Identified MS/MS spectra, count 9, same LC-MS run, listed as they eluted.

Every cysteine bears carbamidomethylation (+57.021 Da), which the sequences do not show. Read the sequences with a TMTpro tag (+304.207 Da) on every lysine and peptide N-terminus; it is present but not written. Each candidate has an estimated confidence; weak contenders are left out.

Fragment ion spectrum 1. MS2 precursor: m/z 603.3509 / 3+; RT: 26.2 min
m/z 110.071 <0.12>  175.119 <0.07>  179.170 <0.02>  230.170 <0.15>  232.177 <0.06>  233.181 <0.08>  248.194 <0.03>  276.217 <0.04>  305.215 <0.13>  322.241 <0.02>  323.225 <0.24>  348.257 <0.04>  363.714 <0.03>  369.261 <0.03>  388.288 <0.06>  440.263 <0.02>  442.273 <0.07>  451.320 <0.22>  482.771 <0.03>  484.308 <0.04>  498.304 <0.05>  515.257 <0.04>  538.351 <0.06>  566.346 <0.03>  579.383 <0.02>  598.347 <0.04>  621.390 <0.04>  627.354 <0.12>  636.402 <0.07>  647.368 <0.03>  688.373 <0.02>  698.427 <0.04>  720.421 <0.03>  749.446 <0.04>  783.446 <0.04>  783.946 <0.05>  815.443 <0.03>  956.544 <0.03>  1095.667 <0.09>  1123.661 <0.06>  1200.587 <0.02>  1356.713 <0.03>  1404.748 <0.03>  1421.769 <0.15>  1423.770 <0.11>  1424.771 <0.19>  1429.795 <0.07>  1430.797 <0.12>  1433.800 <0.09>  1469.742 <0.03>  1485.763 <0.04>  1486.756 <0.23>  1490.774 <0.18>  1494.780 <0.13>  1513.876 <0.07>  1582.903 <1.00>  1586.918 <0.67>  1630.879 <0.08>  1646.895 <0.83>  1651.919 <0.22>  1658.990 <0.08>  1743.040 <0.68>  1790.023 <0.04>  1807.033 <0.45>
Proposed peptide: KEEQM[Oxidation]SK - 90%
Modified residues: oxidation on M5 | Formula: C59[13C]21H137N13[15N]6O24S | Precursor error: -1.2 ppm | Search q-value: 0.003 | Taxon: Rattus norvegicus
Marked peaks: {"451.320": "y1", "305.215": "tag ion", "1095.667": "a4", "538.351": "y2", "1123.661": "b4", "498.304": "b3(2+)", "749.446": "y4-CH4SO", "621.390": "y3-CH4SO", "369.261": "b1(2+)"}

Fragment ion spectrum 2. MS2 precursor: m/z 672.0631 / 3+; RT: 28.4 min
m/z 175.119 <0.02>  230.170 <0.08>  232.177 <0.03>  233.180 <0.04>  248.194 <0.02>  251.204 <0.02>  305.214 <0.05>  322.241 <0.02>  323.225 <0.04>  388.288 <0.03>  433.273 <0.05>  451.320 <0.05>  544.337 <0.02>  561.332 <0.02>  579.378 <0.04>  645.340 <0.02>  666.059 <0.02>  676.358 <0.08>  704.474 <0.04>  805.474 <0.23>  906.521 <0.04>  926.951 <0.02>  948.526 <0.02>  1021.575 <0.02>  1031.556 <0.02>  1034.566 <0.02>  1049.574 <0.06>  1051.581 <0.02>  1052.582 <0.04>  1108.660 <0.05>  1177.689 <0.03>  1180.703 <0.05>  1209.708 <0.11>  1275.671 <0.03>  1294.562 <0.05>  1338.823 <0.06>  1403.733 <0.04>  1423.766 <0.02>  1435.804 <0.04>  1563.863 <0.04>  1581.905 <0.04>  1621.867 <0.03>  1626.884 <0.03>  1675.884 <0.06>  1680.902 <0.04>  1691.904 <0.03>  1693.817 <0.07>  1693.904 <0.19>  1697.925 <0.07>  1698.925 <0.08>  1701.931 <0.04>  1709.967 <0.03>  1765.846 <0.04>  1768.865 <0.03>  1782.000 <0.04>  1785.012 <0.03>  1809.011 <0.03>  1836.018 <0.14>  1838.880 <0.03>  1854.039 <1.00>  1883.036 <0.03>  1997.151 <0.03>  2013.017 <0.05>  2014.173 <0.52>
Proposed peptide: QQDKTPEQK - 99%
Modified residues: only the fixed ones | Formula: C69[13C]21H151N17[15N]6O27 | Precursor error: -0.1 ppm | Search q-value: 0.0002
Marked peaks: {"2014.173": "precursor", "805.474": "y4", "1209.708": "b5", "676.358": "b3", "1338.823": "y6", "305.214": "tag ion", "1108.660": "b4", "451.320": "y1", "433.273": "b1", "906.521": "y5", "1563.863": "b8", "1435.804": "b7", "1581.905": "y8", "579.378": "y2", "561.332": "b2", "666.059": "precursor-H2O(3+)"}

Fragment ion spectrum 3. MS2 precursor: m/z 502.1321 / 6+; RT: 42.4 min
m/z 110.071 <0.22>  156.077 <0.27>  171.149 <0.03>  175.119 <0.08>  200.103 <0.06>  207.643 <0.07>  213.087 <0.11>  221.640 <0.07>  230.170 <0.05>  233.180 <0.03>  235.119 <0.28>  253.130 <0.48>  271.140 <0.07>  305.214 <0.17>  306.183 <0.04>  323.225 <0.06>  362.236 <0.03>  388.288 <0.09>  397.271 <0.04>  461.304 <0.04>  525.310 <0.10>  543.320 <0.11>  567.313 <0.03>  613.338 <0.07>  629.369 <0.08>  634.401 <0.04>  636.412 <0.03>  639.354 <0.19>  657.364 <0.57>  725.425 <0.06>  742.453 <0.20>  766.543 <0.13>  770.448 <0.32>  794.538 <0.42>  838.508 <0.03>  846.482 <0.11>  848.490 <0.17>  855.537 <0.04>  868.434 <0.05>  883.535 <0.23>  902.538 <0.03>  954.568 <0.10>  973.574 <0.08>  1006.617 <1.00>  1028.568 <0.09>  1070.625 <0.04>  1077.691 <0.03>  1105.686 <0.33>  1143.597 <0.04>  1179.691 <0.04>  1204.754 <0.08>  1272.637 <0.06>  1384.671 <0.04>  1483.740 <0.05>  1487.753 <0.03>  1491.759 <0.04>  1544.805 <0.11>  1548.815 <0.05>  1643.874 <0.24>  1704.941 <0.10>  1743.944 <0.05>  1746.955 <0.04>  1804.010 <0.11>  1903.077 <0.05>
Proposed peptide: GKPDVVVKEDEEYKR - 99%
Modified residues: only the fixed ones | Formula: C110[13C]28H227N25[15N]8O39 | Precursor error: -0.2 ppm | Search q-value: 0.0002 | Taxon: Rattus norvegicus
Marked peaks: {"1006.617": "b4", "794.538": "b2", "1105.686": "b5", "305.214": "tag ion", "766.543": "a2", "1804.010": "y9", "1704.941": "y8", "1028.568": "y5", "175.119": "y1", "1204.754": "b6", "1272.637": "y7", "1903.077": "y10", "1143.597": "y6", "1077.691": "a5", "362.236": "b1"}

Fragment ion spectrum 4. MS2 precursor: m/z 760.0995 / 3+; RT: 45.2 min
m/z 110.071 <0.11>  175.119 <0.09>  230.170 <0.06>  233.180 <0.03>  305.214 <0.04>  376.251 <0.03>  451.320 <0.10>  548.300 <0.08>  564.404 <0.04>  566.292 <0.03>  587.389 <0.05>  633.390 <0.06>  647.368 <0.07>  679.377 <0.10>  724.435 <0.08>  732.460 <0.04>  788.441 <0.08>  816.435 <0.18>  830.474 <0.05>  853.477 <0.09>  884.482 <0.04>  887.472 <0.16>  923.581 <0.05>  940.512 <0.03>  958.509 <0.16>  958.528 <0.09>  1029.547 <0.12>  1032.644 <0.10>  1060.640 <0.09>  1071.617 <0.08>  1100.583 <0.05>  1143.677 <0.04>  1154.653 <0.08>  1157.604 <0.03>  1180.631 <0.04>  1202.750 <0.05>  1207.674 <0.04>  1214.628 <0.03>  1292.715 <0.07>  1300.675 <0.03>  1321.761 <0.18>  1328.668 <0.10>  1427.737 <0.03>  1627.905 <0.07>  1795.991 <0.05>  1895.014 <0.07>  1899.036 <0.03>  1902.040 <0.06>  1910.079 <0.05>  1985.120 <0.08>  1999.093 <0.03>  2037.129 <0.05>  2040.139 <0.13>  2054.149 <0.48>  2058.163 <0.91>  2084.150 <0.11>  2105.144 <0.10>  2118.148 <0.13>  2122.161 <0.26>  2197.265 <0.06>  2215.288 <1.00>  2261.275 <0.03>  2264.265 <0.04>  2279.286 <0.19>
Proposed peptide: GKEHM[Oxidation]IQNEVSILR - 90%
Modified residues: oxidation on M5 | Formula: C86[13C]14H170N24[15N]4O29S | Precursor error: +0.3 ppm | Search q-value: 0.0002 | Taxon: Rattus norvegicus
Marked peaks: {"887.472": "b10-NH3(2+)", "110.071": "immonium H", "1032.644": "a4", "958.528": "y8", "175.119": "y1", "1060.640": "b4", "1154.653": "y10-CH4SO", "1071.617": "y9", "1627.905": "b9-CH4SO", "830.474": "y7", "587.389": "y5", "923.581": "b3", "1207.674": "b5", "305.214": "tag ion", "1143.677": "b5-CH4SO", "1899.036": "y13-H2O", "940.512": "y8-H2O"}

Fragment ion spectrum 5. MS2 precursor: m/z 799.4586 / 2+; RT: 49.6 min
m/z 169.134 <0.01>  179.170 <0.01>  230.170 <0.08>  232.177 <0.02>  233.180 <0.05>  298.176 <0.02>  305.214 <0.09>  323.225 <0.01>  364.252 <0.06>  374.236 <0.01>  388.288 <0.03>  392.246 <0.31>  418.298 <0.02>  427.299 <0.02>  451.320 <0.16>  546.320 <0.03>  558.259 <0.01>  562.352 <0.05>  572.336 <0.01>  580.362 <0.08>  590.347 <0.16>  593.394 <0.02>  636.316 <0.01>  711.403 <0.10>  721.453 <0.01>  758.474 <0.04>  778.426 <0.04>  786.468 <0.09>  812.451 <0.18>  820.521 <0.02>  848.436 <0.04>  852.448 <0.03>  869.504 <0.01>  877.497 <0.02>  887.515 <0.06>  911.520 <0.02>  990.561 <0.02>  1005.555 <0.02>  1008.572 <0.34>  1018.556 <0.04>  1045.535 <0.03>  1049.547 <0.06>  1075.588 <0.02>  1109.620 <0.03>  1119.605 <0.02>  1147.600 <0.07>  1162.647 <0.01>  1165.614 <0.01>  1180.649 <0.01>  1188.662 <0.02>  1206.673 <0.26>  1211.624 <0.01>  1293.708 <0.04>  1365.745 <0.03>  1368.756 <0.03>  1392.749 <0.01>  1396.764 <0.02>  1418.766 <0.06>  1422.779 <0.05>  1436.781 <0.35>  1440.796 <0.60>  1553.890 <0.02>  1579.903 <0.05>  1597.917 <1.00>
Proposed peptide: SPTPVTMEK - 99%
Modified residues: only the fixed ones | Formula: C58[13C]14H122N12[15N]4O21S | Precursor error: -1.0 ppm | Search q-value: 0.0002 | Taxon: Rattus norvegicus
Marked peaks: {"1597.917": "precursor", "1008.572": "y6", "392.246": "b1", "1206.673": "y8", "812.451": "y4", "590.347": "b3", "451.320": "y1", "711.403": "y3", "786.468": "b5", "305.214": "tag ion", "580.362": "y2", "1147.600": "b8", "887.515": "b6", "364.252": "a1", "562.352": "a3", "758.474": "a5", "1018.556": "b7", "1109.620": "y7", "990.561": "y6-H2O", "911.520": "y5", "1188.662": "y8-H2O", "298.176": "internal-TPV", "1119.605": "a8", "572.336": "b3-H2O", "869.504": "b6-H2O", "558.259": "internal-PVTME"}

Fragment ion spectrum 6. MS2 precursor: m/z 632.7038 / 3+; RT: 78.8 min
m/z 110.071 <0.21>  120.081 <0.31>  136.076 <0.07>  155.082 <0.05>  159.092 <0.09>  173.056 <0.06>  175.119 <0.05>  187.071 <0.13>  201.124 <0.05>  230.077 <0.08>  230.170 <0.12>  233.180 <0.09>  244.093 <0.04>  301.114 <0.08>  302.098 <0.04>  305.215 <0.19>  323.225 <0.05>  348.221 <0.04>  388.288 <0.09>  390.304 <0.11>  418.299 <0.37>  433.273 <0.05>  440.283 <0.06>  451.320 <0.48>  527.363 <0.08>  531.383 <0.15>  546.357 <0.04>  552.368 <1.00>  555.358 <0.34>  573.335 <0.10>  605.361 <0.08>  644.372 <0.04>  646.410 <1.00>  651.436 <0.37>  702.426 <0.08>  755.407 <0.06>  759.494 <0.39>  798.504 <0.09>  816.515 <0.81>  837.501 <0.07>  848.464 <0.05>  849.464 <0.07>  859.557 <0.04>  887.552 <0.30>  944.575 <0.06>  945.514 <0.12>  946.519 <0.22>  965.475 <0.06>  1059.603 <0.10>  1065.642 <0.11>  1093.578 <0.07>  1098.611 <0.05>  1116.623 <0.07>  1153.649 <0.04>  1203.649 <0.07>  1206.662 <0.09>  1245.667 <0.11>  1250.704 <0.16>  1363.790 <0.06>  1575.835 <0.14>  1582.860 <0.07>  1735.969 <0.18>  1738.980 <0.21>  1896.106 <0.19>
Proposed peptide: LLDLGAGDGEVTK - 99%
Modified residues: only the fixed ones | Formula: C71[13C]14H144N16[15N]4O27 | Precursor error: +1.8 ppm | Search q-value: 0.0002
Marked peaks: {"646.410": "b3", "552.368": "y2", "816.515": "b5", "451.320": "y1", "759.494": "b4", "418.299": "b1", "651.436": "y3", "887.552": "b6", "305.215": "tag ion", "1896.106": "precursor", "531.383": "b2", "187.071": "internal-GE", "1245.667": "b10", "390.304": "a1", "1059.603": "b8", "798.504": "b5-H2O", "230.077": "internal-GDG", "301.114": "internal-GAGD", "1116.623": "b9", "837.501": "y5", "173.056": "internal-GD", "944.575": "b7", "1098.611": "b9-H2O", "201.124": "internal-VT", "859.557": "a6", "244.093": "internal-AGD", "302.098": "internal-DGE"}

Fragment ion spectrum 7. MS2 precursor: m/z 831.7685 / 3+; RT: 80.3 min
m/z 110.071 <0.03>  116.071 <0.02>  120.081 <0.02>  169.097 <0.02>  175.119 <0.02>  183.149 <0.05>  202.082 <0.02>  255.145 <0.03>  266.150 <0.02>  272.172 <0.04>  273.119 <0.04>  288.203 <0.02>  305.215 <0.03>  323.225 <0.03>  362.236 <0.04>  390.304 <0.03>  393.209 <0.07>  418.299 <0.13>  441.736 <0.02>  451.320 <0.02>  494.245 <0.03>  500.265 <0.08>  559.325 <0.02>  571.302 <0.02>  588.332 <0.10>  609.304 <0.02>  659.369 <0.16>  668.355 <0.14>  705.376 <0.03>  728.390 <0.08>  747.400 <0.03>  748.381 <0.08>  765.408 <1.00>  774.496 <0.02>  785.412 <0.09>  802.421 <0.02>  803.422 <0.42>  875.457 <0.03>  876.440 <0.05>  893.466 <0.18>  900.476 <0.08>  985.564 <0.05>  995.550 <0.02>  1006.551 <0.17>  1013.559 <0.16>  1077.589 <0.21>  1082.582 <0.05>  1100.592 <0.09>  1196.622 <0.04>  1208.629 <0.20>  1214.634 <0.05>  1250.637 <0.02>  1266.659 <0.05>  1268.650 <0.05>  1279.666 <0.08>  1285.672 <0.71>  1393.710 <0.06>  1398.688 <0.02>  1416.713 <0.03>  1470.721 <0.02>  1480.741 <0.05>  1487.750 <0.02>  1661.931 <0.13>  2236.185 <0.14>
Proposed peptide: GPEASGPLSNAMALQPPAPMPR - 99%
Modified residues: only the fixed ones | Formula: C102[13C]7H178N28[15N]2O32S2 | Precursor error: -0.1 ppm | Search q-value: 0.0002 | Taxon: Rattus norvegicus
Marked peaks: {"765.408": "y7", "1285.672": "b11", "803.422": "b6", "1077.589": "y10", "1208.629": "y11", "893.466": "y8", "1006.551": "y9", "1013.559": "b8", "659.369": "b4", "668.355": "y6", "588.332": "b3", "1100.592": "b9", "785.412": "b6-H2O", "500.265": "y4", "748.381": "y7-NH3", "728.390": "b5-H2O", "900.476": "b7", "1279.666": "y12", "1393.710": "y13", "1480.741": "y14", "1082.582": "b9-H2O", "1268.650": "b11-NH3", "1214.634": "b10", "985.564": "a8", "876.440": "y8-NH3", "273.119": "internal-SNA", "1196.622": "b10-H2O", "272.172": "y2", "362.236": "b1", "1416.713": "b12", "255.145": "y2-NH3", "494.245": "internal-PPAPM", "305.215": "tag ion", "1487.750": "b13", "266.150": "internal-PPA", "995.550": "b8-H2O", "175.119": "y1", "202.082": "internal-SN", "571.302": "y5", "1470.721": "b13-NH3", "169.097": "internal-PA"}

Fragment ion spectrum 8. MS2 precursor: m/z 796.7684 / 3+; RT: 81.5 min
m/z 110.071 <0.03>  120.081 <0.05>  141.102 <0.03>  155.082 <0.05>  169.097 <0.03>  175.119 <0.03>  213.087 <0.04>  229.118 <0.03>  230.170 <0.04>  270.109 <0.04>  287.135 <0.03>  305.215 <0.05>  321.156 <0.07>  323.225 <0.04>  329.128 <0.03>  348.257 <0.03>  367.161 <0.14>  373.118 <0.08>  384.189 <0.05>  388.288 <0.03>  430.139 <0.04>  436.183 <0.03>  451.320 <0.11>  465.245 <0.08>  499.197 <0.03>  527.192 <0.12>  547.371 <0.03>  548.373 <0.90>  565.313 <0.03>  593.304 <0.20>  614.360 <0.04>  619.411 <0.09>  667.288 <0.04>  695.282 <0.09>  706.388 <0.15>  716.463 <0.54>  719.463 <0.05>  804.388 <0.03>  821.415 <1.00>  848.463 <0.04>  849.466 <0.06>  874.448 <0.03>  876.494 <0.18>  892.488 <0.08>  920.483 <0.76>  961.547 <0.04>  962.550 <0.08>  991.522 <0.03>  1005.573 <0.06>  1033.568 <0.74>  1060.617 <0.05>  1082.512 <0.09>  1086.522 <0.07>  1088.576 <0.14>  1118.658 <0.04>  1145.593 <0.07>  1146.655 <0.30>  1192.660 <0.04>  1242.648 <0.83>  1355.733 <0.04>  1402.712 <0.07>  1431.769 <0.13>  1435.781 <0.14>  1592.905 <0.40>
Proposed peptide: CQLDVLLPGPDCPAPK - 99%
Modified residues: only the fixed ones | Formula: C93[13C]14H176N22[15N]4O30S2 | Precursor error: -0.2 ppm | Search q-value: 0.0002 | Taxon: Rattus norvegicus
Marked peaks: {"821.415": "b4", "548.373": "y2", "1242.648": "y9", "920.483": "b5", "1033.568": "b6", "716.463": "y4", "1146.655": "b7", "593.304": "b2", "876.494": "y5", "706.388": "b3", "1088.576": "y7", "367.161": "internal-PGPD", "527.192": "internal-PGPDC", "451.320": "y1", "619.411": "y3", "465.245": "b1", "373.118": "internal-PDC", "892.488": "a5", "1145.593": "y8", "1005.573": "a6", "155.082": "internal-PG", "305.215": "tag ion", "1355.733": "y10", "213.087": "internal-PD", "1118.658": "a7", "270.109": "internal-GPD", "430.139": "internal-GPDC", "329.128": "internal-CPA", "804.388": "b4-NH3", "229.118": "internal-LD", "991.522": "y6", "169.097": "internal-PA", "141.102": "internal-PA-CO", "565.313": "a2"}

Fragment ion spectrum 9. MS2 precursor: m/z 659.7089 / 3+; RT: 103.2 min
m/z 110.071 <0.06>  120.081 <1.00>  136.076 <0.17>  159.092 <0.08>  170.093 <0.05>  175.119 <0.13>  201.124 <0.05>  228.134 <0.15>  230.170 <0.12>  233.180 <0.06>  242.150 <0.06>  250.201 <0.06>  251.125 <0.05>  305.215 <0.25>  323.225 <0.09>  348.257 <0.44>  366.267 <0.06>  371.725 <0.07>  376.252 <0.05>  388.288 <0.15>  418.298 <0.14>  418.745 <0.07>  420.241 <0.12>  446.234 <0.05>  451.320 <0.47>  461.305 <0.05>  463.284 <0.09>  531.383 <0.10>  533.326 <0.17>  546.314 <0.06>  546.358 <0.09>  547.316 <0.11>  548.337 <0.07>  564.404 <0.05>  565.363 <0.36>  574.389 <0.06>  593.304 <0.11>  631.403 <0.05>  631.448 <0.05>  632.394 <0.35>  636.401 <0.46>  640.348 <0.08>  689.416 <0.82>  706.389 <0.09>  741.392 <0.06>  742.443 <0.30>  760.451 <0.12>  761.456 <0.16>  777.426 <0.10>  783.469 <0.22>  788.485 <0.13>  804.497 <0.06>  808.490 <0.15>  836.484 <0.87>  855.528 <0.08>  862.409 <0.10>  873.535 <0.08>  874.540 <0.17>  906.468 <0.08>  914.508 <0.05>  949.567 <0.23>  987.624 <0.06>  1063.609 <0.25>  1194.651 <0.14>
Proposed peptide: DLVGFLNMFANK - 99%
Modified residues: only the fixed ones | Formula: C79[13C]14H147N17[15N]4O23S | Precursor error: -0.1 ppm | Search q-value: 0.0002 | Taxon: Rattus norvegicus
Marked peaks: {"120.081": "immonium F", "836.484": "b5", "689.416": "b4", "451.320": "y1", "636.401": "y3", "565.363": "y2", "632.394": "b3", "1063.609": "b7", "305.215": "tag ion", "949.567": "b6", "783.469": "y4", "533.326": "b2", "228.134": "internal-LN", "808.490": "a5", "1194.651": "b8", "420.241": "b1", "548.337": "y2-NH3", "914.508": "y5"}

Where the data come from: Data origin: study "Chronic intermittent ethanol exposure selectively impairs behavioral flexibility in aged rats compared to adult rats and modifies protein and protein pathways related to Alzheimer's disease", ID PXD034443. The material is from Rattus norvegicus. Sample conditions: material: hippocampus; time: aged (70 weeks old at start); tmt mix: ethanol gavage and water gavage rats; fraction: 4. Protein cleavage by trypsin. Acquisition instrument: Q Exactive HF.